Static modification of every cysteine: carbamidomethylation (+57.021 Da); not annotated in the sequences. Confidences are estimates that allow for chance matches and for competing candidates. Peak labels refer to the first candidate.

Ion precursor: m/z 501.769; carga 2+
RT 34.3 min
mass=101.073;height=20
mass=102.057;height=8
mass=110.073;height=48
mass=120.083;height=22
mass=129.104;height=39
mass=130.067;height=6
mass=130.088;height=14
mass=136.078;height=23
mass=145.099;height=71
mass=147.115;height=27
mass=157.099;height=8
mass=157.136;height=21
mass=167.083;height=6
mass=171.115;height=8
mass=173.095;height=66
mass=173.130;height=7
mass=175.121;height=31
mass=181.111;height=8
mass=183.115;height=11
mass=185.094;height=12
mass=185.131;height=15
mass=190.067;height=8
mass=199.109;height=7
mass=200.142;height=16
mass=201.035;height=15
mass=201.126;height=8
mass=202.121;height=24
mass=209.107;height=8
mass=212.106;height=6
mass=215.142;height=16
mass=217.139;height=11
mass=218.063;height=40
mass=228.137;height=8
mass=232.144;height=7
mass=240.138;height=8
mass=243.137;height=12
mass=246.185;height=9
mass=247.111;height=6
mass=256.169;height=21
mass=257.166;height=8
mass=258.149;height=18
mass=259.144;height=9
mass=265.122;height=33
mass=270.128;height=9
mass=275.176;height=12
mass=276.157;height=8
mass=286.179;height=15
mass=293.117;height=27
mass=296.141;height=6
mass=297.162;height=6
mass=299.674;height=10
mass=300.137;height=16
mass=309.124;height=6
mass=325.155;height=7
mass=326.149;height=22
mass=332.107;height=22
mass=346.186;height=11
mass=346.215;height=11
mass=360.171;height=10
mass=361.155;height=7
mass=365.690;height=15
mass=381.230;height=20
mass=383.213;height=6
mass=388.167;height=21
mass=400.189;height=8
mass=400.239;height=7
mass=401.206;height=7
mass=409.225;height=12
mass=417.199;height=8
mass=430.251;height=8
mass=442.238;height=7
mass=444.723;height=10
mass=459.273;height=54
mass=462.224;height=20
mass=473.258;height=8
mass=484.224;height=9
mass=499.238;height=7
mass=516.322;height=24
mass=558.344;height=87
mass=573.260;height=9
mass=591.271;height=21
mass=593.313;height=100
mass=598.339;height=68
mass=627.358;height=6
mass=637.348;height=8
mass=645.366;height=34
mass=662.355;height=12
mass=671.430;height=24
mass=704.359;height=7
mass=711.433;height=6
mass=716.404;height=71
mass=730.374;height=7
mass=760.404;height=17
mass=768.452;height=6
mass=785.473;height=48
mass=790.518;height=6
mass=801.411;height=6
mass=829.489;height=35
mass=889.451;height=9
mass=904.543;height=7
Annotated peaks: y1 +R = 175.121, y2 +G = 232.144, y3 +N = 346.186, y4 +L = 459.273, y5 +V = 558.344, y6 +I = 671.430, y7 +N = 785.473, y8^2 +C = 473.258, b2 +GC = 218.063, b3 +N = 332.107, y7-17 = 768.452, a2 = 190.067
Hits:
  GCNIVLNGR: secure
Modifications: only the fixed ones
Molecular formula: C40H71N15O13S
Monoisotopic mass: 1001.5076 Da
Share of listed intensity explained: 19%
Bonds covered: 8 of 8
Protein: 3-oxoacyl-[acyl-carrier-protein] reductase (fabG, A0AAW8RB06)
Position in protein: 29-37
Organism: Carnobacterium divergens
Observed mass: 1001.523 Da
Stretches of unproven order: none

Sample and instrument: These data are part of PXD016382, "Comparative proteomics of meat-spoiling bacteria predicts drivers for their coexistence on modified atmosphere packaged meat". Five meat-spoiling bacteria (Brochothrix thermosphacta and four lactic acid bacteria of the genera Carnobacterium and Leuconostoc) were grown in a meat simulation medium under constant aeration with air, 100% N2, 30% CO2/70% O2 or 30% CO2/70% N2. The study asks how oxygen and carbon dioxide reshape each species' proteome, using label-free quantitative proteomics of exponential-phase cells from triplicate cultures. Sample conditions: material: bacterial cells; medium: meat simulation medium; time: exponential growth phase. The digest was prepared with trypsin. Recorded with HCD fragmentation (instrument: Q Exactive HF-X).